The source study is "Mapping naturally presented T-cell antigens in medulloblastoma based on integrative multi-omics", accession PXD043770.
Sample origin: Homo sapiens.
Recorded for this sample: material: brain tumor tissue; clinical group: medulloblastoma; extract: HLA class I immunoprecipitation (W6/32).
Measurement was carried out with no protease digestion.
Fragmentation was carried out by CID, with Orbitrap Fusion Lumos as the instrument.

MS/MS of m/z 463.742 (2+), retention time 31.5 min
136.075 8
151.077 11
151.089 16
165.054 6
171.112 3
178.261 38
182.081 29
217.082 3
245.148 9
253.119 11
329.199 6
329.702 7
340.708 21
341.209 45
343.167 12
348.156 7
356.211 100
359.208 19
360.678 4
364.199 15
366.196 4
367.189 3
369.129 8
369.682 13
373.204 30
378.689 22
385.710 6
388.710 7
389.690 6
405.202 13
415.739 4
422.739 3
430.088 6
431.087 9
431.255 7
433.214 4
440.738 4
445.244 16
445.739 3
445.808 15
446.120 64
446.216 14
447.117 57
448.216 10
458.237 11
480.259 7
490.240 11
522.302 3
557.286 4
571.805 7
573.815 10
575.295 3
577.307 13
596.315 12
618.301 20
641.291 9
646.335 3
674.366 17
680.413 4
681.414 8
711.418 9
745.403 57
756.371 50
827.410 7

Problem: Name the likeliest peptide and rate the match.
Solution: VASM[Oxidation]RLAY (99%)

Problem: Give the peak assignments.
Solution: 745.40 -> b7; 756.37 -> y6; 373.20 -> b7++; 182.08 -> y1; 378.69 -> y6++; 674.37 -> b6; 364.20 -> b7-H2O++; 369.68 -> y6-H2O++; 405.20 -> y7-H2O++; 253.12 -> y2; 136.08 -> immonium Y; 827.41 -> y7; 522.30 -> y4; 171.11 -> b2

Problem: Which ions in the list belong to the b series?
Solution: b2, b6 and b7.

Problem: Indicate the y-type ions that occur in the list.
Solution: y1, y2, y4, y6 and y7.